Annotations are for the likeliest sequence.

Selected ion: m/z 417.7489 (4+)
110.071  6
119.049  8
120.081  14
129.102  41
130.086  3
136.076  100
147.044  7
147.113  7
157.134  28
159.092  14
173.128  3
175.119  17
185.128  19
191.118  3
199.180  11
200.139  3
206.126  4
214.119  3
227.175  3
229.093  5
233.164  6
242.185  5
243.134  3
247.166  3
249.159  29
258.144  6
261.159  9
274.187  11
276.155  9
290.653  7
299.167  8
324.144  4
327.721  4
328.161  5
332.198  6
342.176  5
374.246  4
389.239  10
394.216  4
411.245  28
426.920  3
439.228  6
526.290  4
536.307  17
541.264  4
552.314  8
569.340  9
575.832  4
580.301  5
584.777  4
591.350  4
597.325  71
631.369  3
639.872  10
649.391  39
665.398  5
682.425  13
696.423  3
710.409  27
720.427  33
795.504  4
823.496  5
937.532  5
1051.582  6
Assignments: Imm-H at 110.071; Imm-Y at 136.076; Imm-W at 159.092; y1 at 175.119; internal-LL-CO at 199.180; y3(2+) at 206.126; internal-VN at 214.119; internal-LL at 227.175; internal-NN at 229.093; internal-LK at 242.185; a2 at 249.159; y2 at 274.187; y4-NH3(2+) at 290.653; y4(2+) at 299.167; internal-WH at 324.144; internal-VNN at 328.161; internal-NNL at 342.176; y3-NH3 at 394.216; y3 at 411.245; y10(3+) at 426.920; y8(2+) at 526.290; y9(2+) at 575.832; y4-NH3 at 580.301; y4 at 597.325; y10-NH3(2+) at 631.369; y10(2+) at 639.872; y11(2+) at 696.423; y5 at 710.409; y6 at 823.496; y7 at 937.532; y8 at 1051.582
Candidate: YLLKVNNLIWHVR - very strong
Molecular formula: C80H126N22O17; Precursor mass error: -0.4 ppm; Neutral mass: 1666.966 Da

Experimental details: Ion dissociation was performed by HCD. Sample: chemically synthesised peptides.